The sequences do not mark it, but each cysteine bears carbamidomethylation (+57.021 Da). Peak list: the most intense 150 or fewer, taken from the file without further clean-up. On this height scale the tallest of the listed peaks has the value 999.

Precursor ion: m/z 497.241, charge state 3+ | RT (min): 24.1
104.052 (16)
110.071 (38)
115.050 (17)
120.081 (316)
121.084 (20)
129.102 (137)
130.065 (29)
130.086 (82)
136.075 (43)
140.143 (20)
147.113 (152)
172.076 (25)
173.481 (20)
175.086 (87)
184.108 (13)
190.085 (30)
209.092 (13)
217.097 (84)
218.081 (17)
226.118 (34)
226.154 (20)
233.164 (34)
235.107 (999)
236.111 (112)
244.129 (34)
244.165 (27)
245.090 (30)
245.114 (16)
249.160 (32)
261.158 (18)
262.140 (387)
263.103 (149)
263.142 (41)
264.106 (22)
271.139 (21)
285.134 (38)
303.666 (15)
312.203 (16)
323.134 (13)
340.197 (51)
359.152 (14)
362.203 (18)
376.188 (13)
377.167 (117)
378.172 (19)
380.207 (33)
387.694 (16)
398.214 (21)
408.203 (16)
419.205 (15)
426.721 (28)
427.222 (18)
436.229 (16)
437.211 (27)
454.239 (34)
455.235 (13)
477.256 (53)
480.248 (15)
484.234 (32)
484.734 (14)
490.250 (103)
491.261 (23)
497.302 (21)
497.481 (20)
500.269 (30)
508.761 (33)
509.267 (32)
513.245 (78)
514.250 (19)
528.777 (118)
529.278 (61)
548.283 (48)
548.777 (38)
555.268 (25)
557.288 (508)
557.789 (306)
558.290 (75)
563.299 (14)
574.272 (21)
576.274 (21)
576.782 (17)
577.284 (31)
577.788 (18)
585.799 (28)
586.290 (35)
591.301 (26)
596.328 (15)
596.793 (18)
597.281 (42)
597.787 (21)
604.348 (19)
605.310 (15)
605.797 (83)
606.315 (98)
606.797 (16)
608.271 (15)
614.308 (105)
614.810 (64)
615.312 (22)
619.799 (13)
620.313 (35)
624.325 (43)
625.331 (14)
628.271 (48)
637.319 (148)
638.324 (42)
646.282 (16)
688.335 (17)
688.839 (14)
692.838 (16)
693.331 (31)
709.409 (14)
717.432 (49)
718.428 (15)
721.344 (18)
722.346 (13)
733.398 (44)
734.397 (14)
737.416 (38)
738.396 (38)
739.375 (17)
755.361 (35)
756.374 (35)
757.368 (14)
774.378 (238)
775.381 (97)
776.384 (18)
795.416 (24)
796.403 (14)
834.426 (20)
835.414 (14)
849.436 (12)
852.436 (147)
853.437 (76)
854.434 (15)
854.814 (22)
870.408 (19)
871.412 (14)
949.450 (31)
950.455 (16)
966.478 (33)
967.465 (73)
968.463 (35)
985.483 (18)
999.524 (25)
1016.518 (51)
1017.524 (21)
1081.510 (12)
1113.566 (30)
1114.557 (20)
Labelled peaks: [(235.107, "a2+"), (262.140, "y2+"), (120.081, "immonium F"), (774.378, "y6+"), (147.113, "y1+"), (263.103, "b2+"), (637.319, "y5+"), (852.436, "internal PK[GG]HFLD"), (129.102, "y1-H2O+"), (377.167, "y3+"), (236.111, "a2+ isotope"), (614.308, "y9++"), (490.250, "y4+"), (775.381, "y6+ isotope"), (130.086, "y1-NH3+"), (513.245, "internal HFLD"), (853.437, "internal PK[GG]HFLD isotope"), (614.810, "y9++ isotope"), (477.256, "internal PK[GG]H"), (340.197, "internal PK[GG]"), (1016.518, "y7+"), (624.325, "internal PK[GG]HF"), (638.324, "y5+ isotope"), (263.142, "y2+ isotope"), (548.777, "y8-NH3++"), (285.134, "internal HF"), (110.071, "immonium H"), (756.374, "y6-H2O+"), (233.164, "internal FL-CO"), (454.239, "internal NPK[GG]"), (244.129, "y2-H2O+"), (380.207, "internal K[GG]H"), (508.761, "y7++"), (509.267, "y7++ isotope"), (245.090, "b2-H2O+"), (591.301, "internal NPK[GG]H"), (615.312, "y9++ 2nd isotope"), (264.106, "b2+ isotope"), (1017.524, "y7+ isotope"), (121.084, "immonium F isotope"), (514.250, "internal HFLD isotope"), (378.172, "y3+ isotope"), (261.158, "internal FL"), (776.384, "y6+ 2nd isotope"), (387.694, "y6++"), (245.114, "y2-NH3+"), (312.203, "internal PK[GG]-CO"), (605.310, "y9-H2O++"), (854.434, "internal PK[GG]HFLD 2nd isotope"), (359.152, "y3-H2O+"), (625.331, "internal PK[GG]HF isotope"), (376.188, "internal FLD")]
Rank 1: DFNPK[GG]HFLDDK
Conf.: 0.99
Mods: a diglycine remnant of ubiquitin on K5; Chemical formula: C67H96N18O21; Calculated mass: 1488.6997 Da; Explained intensity: 56%; Bond coverage: 8 of 10; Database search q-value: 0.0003; Neutral mass: 1488.701 Da

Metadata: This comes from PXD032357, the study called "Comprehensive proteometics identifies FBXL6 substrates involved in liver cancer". Derived from Mus musculus. Recorded for this sample: material: liver tissue; health: normal tissue. Protease: trypsin. Instrument: Orbitrap Fusion (fragmentation by HCD).